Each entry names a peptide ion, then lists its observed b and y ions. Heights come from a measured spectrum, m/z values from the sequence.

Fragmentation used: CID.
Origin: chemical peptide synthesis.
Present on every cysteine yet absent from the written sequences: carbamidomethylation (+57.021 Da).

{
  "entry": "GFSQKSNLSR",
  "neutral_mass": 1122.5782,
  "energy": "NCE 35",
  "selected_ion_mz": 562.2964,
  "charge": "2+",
  "ions": [[175.119, 0.036, "y1"], [205.097, 0.101, "b2"], [262.151, 0.083, "y2"], [292.129, 0.075, "b3"], [318.161, 0.003, "b6^2+"], [352.706, 0.055, "y6^2+"], [375.182, 0.067, "b7^2+"], [375.235, 0.067, "y3"], [416.735, 0.069, "y7^2+"], [420.188, 0.044, "b4"], [460.251, 0.752, "y8^2+"], [475.241, 0.009, "b9^2+"], [489.278, 0.197, "y4"], [533.786, 0.120, "y9^2+"], [548.283, 0.034, "b5"], [576.310, 1.000, "y5"], [635.315, 0.048, "b6"], [704.405, 0.563, "y6"], [749.358, 0.033, "b7"], [832.464, 0.187, "y7"], [862.442, 0.051, "b8"], [919.496, 0.177, "y8"], [949.474, 0.038, "b9"], [1066.564, 0.001, "y9"]]
}

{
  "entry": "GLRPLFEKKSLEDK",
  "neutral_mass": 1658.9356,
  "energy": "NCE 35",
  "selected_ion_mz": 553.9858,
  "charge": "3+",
  "ions": [[171.113, 0.005, "b2"], [196.095, 0.001, "y3^2+"], [262.140, 0.225, "y2"], [269.179, 0.002, "b5^2+"], [296.153, 0.001, "y5^2+"], [327.214, 0.077, "b3"], [342.713, 0.019, "b6^2+"], [360.200, 0.065, "y6^2+"], [391.182, 0.018, "y3"], [407.235, 0.028, "b7^2+"], [424.248, 0.206, "y7^2+"], [424.267, 0.206, "b4"], [471.282, 0.020, "b8^2+"], [488.769, 0.022, "y8^2+"], [504.266, 0.042, "y4"], [535.329, 0.115, "b9^2+"], [537.351, 0.102, "b5"], [562.303, 0.012, "y9^2+"], [578.846, 0.025, "b10^2+"], [591.298, 0.312, "y5"], [618.845, 0.011, "y10^2+"], [635.388, 0.104, "b11^2+"], [667.372, 0.071, "y11^2+"], [684.419, 0.158, "b6"], [699.909, 0.624, "b12^2+"], [719.393, 0.239, "y6"], [745.422, 0.015, "y12^2+"], [757.422, 1.000, "b13^2+"], [813.462, 0.430, "b7"], [847.488, 0.045, "y7"], [941.557, 0.192, "b8"], [976.531, 0.013, "y8"], [1069.652, 0.013, "b9"], [1123.599, 0.003, "y9"], [1269.768, 0.001, "b11"]]
}

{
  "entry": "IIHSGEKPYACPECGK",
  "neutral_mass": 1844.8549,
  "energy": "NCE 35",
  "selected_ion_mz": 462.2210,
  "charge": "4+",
  "ions": [[147.113, 0.006, "y1"], [182.621, 0.003, "b3^2+"], [204.134, 0.007, "y2"], [226.137, 0.009, "b4^2+"], [227.175, 0.035, "b2"], [247.107, 0.002, "y4^2+"], [288.164, 0.004, "b8^3+"], [295.634, 0.414, "y5^2+"], [319.169, 0.008, "b6^2+"], [364.165, 0.098, "y3"], [364.234, 0.098, "b3"], [366.198, 0.057, "b10^3+"], [375.649, 0.052, "y6^2+"], [383.216, 0.008, "b7^2+"], [403.851, 0.005, "y10^3+"], [419.541, 1.000, "b11^3+"], [431.743, 0.013, "b8^2+"], [451.266, 0.141, "b4"], [451.892, 0.024, "b12^3+"], [493.208, 0.041, "y4"], [494.883, 0.029, "y13^3+"], [494.906, 0.029, "b13^3+"], [508.288, 0.015, "b5"], [513.274, 0.018, "b9^2+"], [540.570, 0.061, "y14^3+"], [548.250, 0.011, "b14^3+"], [548.793, 0.213, "b10^2+"], [567.257, 0.006, "b15^3+"], [578.264, 0.078, "y15^3+"], [590.260, 0.895, "y5"], [605.273, 0.004, "y10^2+"], [628.808, 0.424, "b11^2+"], [637.330, 0.039, "b6"], [669.794, 0.004, "y11^2+"], [677.335, 0.006, "b12^2+"], [698.305, 0.003, "y12^2+"], [741.821, 0.008, "y13^2+"], [741.856, 0.008, "b13^2+"], [750.291, 0.012, "y6"], [765.425, 0.002, "b7"], [810.351, 0.009, "y14^2+"], [1025.542, 0.003, "b9"], [1096.579, 0.001, "b10"]]
}

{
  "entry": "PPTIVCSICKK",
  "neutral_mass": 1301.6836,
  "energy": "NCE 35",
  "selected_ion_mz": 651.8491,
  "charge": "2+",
  "ions": [[195.113, 0.008, "b2"], [275.208, 0.040, "y2"], [296.160, 0.040, "b3"], [318.181, 0.005, "y5^2+"], [398.196, 0.006, "y6^2+"], [409.245, 0.095, "b4"], [435.238, 0.115, "y3"], [447.730, 0.036, "y7^2+"], [504.272, 0.050, "y8^2+"], [508.313, 0.156, "b5"], [548.323, 0.038, "y4"], [554.796, 0.144, "y9^2+"], [578.796, 0.025, "b10^2+"], [603.323, 1.000, "y10^2+"], [635.354, 0.104, "y5"], [668.344, 0.042, "b6"], [755.376, 0.048, "b7"], [795.385, 0.234, "y6"], [868.460, 0.151, "b8"], [894.454, 0.195, "y7"], [1007.538, 0.101, "y8"], [1028.490, 0.186, "b9"], [1108.585, 0.141, "y9"], [1156.585, 0.288, "b10"], [1205.638, 0.093, "y10"]]
}

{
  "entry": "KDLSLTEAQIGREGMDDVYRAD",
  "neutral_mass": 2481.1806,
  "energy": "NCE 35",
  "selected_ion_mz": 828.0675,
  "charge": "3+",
  "ions": [[244.129, 0.017, "b2"], [279.168, 0.002, "b5^2+"], [312.161, 0.007, "y5^2+"], [357.213, 0.034, "b3"], [361.183, 0.013, "y3"], [369.674, 0.001, "y6^2+"], [394.213, 0.001, "b7^2+"], [427.188, 0.023, "y7^2+"], [444.245, 0.015, "b4"], [521.219, 0.008, "y9^2+"], [524.246, 0.030, "y4"], [550.303, 0.003, "b10^2+"], [557.329, 0.046, "b5"], [623.315, 0.256, "y5"], [656.865, 0.037, "b12^2+"], [658.377, 0.023, "b6"], [663.791, 0.016, "y11^2+"], [692.302, 0.120, "y12^2+"], [721.386, 0.059, "b13^2+"], [738.342, 0.232, "y6"], [748.844, 0.083, "y13^2+"], [749.897, 0.036, "b14^2+"], [787.420, 0.050, "b7"], [812.873, 0.034, "y14^2+"], [815.417, 0.017, "b15^2+"], [848.391, 0.275, "y15^2+"], [853.369, 0.038, "y7"], [858.457, 0.018, "b8"], [872.930, 0.180, "b16^2+"], [912.913, 0.222, "y16^2+"], [930.444, 0.186, "b17^2+"], [963.437, 0.601, "y17^2+"], [979.978, 0.019, "b18^2+"], [984.409, 0.017, "y8"], [986.515, 0.029, "b9"], [1019.979, 0.309, "y18^2+"], [1041.431, 0.060, "y9"], [1061.510, 0.018, "b19^2+"], [1063.495, 0.547, "y19^2+"], [1099.599, 0.038, "b10"], [1120.037, 0.586, "y20^2+"], [1139.560, 0.005, "b20^2+"], [1156.621, 0.010, "b11"], [1170.473, 0.029, "y10"], [1177.550, 1.000, "y21^2+"], [1312.722, 0.005, "b12"], [1326.574, 0.003, "y11"], [1383.596, 0.002, "y12"], [1441.765, 0.001, "b13"], [1496.680, 0.001, "y13"], [1624.738, 0.001, "y14"], [1695.776, 0.001, "y15"]]
}

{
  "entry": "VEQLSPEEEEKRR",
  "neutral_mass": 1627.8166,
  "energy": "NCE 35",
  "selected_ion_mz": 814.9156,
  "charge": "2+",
  "ions": [[229.118, 0.013, "b2"], [331.220, 0.028, "y2"], [357.177, 0.336, "b3"], [423.725, 0.082, "y6^2+"], [459.315, 0.395, "y3"], [470.261, 0.085, "b4"], [488.246, 0.038, "y7^2+"], [536.773, 0.293, "y8^2+"], [557.293, 0.143, "b5"], [580.289, 0.281, "y9^2+"], [588.358, 0.264, "y4"], [636.831, 0.396, "y10^2+"], [654.346, 0.067, "b6"], [700.860, 1.000, "y11^2+"], [717.400, 0.389, "y5"], [727.860, 0.042, "b12^2+"], [765.381, 0.189, "y12^2+"], [783.388, 0.136, "b7"], [846.443, 0.374, "y6"], [912.431, 0.070, "b8"], [975.485, 0.027, "y7"], [1041.474, 0.065, "b9"], [1072.538, 0.371, "y8"], [1159.570, 0.195, "y9"], [1170.516, 0.102, "b10"], [1272.654, 0.047, "y10"], [1298.611, 0.023, "b11"], [1400.713, 0.009, "y11"], [1454.712, 0.470, "b12"]]
}

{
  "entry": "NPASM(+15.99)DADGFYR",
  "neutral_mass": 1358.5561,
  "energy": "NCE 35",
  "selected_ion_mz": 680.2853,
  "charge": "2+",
  "ions": [[212.103, 0.082, "b2"], [283.140, 0.069, "b3"], [338.182, 0.217, "y2"], [364.672, 0.008, "y6^2+"], [370.172, 0.051, "b4"], [422.185, 0.004, "y7^2+"], [485.251, 0.055, "y3"], [495.703, 0.074, "y8^2+"], [517.208, 0.047, "b5"], [539.219, 0.017, "y9^2+"], [542.272, 0.354, "y4"], [574.737, 0.184, "y10^2+"], [623.264, 1.000, "y11^2+"], [632.234, 0.099, "b6"], [657.299, 0.253, "y5"], [703.272, 0.066, "b7"], [728.336, 0.202, "y6"], [818.299, 0.149, "b8"], [843.363, 0.297, "y7"], [875.320, 0.014, "b9"], [990.399, 0.260, "y8"], [1022.388, 0.125, "b10"], [1077.431, 0.688, "y9"], [1148.468, 0.143, "y10"], [1185.452, 0.045, "b11"], [1245.521, 0.006, "y11"]]
}